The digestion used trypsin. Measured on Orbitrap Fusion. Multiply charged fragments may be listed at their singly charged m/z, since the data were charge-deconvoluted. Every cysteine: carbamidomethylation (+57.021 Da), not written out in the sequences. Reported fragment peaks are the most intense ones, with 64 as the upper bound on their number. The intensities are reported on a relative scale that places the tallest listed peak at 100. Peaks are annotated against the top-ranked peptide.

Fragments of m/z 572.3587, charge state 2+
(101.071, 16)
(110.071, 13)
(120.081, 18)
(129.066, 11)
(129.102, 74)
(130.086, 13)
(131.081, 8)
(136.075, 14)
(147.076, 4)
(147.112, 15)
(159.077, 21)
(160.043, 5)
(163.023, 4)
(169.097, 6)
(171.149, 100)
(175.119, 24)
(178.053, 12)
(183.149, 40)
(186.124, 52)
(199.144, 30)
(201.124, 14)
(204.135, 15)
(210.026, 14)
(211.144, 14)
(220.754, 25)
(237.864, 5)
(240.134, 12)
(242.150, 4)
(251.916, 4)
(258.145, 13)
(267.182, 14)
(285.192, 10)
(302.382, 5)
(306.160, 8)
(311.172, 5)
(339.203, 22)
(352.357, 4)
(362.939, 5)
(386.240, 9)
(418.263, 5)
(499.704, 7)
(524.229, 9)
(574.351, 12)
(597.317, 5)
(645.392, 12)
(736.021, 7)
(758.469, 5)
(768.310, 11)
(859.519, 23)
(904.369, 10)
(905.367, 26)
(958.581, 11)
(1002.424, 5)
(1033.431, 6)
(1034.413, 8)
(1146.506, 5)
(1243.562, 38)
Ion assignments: y1+ +K (147.11); y2+ +G (204.14); y4+ +TI (418.26); y6+ +GV (574.35); y7+ +A (645.39); y8+ +L (758.47); y9+ +T (859.52); y10+ +V (958.58); b2+ +GK (186.12); b3+ +V (285.19); b4+ +T (386.24); y1-H2O+ (129.10); y1-NH3+ (130.09); b2-NH3+ (169.10); b3-H2O+ (267.18); int. GVT-H2O (240.13); int. LAG (242.15); int. GVT (258.15)
Proposed peptide: GKVTLAGVTIGK
Conf.: 0.99
Modified residues: none; Chemical formula: C51H94N14O15; Monoisotopic mass: 1142.7023 Da; Explained intensity: 34%; Bonds covered: 8 of 11; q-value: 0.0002